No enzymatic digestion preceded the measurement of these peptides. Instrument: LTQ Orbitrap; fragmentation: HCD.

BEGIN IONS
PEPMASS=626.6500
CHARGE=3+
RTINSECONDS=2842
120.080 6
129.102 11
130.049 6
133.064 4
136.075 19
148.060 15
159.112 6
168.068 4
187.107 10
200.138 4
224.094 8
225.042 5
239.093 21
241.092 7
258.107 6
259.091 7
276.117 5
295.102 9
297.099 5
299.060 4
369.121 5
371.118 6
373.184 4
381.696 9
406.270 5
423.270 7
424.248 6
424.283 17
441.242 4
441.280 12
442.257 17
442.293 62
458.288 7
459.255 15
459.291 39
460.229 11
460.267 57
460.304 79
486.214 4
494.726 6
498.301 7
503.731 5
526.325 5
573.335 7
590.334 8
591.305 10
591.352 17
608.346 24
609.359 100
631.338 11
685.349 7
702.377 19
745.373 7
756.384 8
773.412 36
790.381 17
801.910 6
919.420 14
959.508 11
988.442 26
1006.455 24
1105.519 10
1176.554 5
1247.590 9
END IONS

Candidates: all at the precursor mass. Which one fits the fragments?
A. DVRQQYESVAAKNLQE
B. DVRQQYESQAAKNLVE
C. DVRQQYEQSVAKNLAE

A: DVRQQYESVAAKNLQE. In terms of matched b and y ions, the counts are 15 for A, 7 for B and 5 for C.

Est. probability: 99%
Fragment annotation:
mz,ion
130.049,y1-H2O
136.075,imm. Y
148.060,y1
187.107,a2
258.107,y2-H2O
259.091,y2-NH3
276.117,y2
486.214,y4-NH3
494.726,b8-H2O++
503.731,b8++
631.338,y5
685.349,y6-NH3
702.377,y6
745.373,b13++
756.384,y7-NH3
773.412,y7
790.381,b6
801.910,b14++
919.420,b7
959.508,y9
988.442,b8-H2O
1006.455,b8
1105.519,b9
1176.554,b10
1247.590,b11